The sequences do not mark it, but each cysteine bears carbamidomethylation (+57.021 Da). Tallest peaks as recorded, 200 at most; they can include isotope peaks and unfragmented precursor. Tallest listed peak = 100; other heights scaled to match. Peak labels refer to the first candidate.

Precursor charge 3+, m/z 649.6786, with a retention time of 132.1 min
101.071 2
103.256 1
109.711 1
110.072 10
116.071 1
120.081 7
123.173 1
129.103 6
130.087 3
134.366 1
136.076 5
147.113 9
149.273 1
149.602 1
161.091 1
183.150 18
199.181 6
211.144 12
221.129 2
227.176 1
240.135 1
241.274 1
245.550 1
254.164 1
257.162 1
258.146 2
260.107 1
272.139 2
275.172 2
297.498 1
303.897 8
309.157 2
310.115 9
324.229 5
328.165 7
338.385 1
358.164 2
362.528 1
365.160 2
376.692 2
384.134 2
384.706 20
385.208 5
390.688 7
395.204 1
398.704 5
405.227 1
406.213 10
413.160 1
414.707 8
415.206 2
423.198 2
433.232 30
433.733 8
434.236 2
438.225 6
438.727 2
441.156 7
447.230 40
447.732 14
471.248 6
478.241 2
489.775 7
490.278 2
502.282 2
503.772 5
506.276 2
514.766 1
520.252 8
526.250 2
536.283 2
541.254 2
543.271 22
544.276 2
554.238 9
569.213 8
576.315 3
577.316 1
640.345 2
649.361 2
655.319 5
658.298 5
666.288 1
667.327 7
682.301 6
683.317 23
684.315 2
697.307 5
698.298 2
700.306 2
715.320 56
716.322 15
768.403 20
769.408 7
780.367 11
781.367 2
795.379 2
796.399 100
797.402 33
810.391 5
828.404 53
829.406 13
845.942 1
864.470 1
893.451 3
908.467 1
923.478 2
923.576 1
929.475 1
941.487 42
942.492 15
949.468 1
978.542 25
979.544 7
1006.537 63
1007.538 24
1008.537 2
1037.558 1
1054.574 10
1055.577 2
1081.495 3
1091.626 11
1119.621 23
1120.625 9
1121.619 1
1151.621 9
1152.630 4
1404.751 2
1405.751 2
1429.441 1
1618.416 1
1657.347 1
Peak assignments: 147.113 is y1 +K; 275.172 is y2 +Q; 406.213 is y3 +M; 543.271 is y4 +H; 272.139 is y4 2+; 658.298 is y5 +D; 715.320 is y6 +G; 358.164 is y6 2+; 828.404 is y7 +L; 414.707 is y7 2+; 941.487 is y8 +L; 471.248 is y8 2+; 1054.574 is y9 +I; 1151.621 is y10 +P; 576.315 is y10 2+; 405.227 is b3 +TFR; 520.252 is b4 +D; 683.317 is b5 +Y; 796.399 is b6 +L; 398.704 is b6 2+; 893.451 is b7 +P; 447.230 is b7 2+; 1006.537 is b8 +I; 503.772 is b8 2+; 1119.621 is b9 +L; 1404.751 is b12 +LGD; 129.103 is y1-H2O; 130.087 is y1-NH3; 257.162 is y2-H2O; 258.146 is y2-NH3; 526.250 is y4-NH3; 697.307 is y6-H2O; 698.298 is y6-NH3; 810.391 is y7-H2O; 666.288 is b5-NH3; 438.225 is b7-H2O 2+; 221.129 is a2; 655.319 is a5; 768.403 is a6; 978.542 is a8; 1091.626 is a9; 183.150 is internal LP-CO; 199.181 is internal IL-CO; 211.144 is internal LP; 227.176 is internal IL; 260.107 is internal MQ; 310.115 is internal GDH; 324.229 is internal LPI; 384.134 is internal DHM; 423.198 is internal LGDH; 441.156 is internal GDHM; 101.071 is imm Q; 110.072 is imm H; 120.081 is imm F; 136.076 is imm Y; 415.206 is y7 2+ iso1; 438.727 is b7-H2O 2+ iso1; 447.732 is b7 2+ iso1; 544.276 is y4 iso1; 684.315 is b5 iso1; 716.322 is y6 iso1; 769.408 is a6 iso1; 797.402 is b6 iso1; 829.406 is y7 iso1; 942.492 is y8 iso1; 979.544 is a8 iso1; 1007.538 is b8 iso1; 1008.537 is b8 iso2; 1055.577 is y9 iso1; 1120.625 is b9 iso1; 1121.619 is b9 iso2; 1152.630 is y10 iso1; 1405.751 is b12 iso1
Proposed peptide: TFRDYLPILLGDHMQK [99%]
Modifications: none
Molecular formula: C89H139N23O24S
Explained intensity: 81%
Source protein: Lactoperoxidase (LPO, P22079)
Species: Homo sapiens
Precursor neutral mass: 1946.014 Da
Order taken from the database: T1-R3

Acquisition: The biological material was derived from Homo sapiens. Sample details: material: stimulated saliva; extract: LysC and trypsin digest; method: nano-LC C18 reversed phase, Q Exactive HF, top12 DDA HCD. How were the ions fragmented? By HCD.